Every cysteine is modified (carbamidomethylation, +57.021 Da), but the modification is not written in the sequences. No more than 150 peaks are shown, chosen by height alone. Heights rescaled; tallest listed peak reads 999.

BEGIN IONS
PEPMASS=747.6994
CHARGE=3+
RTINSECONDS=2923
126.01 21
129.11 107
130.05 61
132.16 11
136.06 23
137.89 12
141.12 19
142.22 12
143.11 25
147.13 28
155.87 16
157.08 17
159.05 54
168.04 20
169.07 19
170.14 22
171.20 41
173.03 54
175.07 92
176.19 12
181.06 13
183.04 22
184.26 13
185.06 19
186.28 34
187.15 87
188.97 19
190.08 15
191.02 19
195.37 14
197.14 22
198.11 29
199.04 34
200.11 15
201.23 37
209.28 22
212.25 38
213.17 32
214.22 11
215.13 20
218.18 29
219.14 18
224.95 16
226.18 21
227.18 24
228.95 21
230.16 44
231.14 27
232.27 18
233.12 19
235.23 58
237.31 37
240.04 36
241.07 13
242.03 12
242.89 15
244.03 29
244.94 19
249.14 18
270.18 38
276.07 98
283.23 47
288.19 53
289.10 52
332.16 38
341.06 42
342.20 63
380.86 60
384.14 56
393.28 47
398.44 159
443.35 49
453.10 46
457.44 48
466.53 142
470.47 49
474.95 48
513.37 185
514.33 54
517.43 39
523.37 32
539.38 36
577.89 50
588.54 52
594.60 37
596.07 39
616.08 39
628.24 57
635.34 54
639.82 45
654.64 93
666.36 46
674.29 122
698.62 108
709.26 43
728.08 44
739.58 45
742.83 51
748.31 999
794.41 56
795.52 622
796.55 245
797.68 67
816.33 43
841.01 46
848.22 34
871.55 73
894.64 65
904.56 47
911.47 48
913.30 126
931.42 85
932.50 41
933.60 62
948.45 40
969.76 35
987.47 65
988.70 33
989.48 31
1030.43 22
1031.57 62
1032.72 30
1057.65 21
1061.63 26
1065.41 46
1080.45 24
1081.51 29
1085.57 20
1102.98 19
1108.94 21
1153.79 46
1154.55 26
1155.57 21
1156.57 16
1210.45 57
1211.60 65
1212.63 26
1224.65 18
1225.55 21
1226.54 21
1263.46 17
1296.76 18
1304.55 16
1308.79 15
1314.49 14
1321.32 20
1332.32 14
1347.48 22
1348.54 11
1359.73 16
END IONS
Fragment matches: 159.05 imm. W, 175.07 y1+, 187.15 b2+, 288.19 y2+, 398.44 y7++, 513.37 y4+, 654.64 y11++, 674.29 b11++, 698.62 y6+, 795.52 y7+, 796.55 y7+ isotope, 894.64 y8+, 913.30 y15++ or b16++, 1031.57 y9+, 1032.72 y9+ isotope, 1081.51 b9+, 1085.57 y18++, 1210.45 b10+, 1347.48 b11+, 1348.54 b11+ isotope
Best candidate: ADDDPPHWFEHVPGKPQIR (almost certain)
Modifications: none
Formula: C102H145N29O29
Calculated mass: 2240.0763 Da
Mass error: +0.0 ppm
Explained intensity: 29%
Source protein: SEC-C motif domain protein (MSMEI_1247, I7FFT2)
Protein positions: 654-672
Species: Mycolicibacterium smegmatis
Residues the ladder does not order: D3-W8, G14-K15, P16-Q17

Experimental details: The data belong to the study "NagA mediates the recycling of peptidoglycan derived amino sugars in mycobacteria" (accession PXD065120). The sample originates from Mycolicibacterium smegmatis. Sample conditions: material: whole cells; medium: Middlebrook 7H9; time: mid-exponential phase (OD600 0.8); genotype: nagA deletion mutant. Digestion: trypsin. Spectrometer: Orbitrap Fusion. Low-resolution MS/MS; allow 0.5 m/z on fragment masses.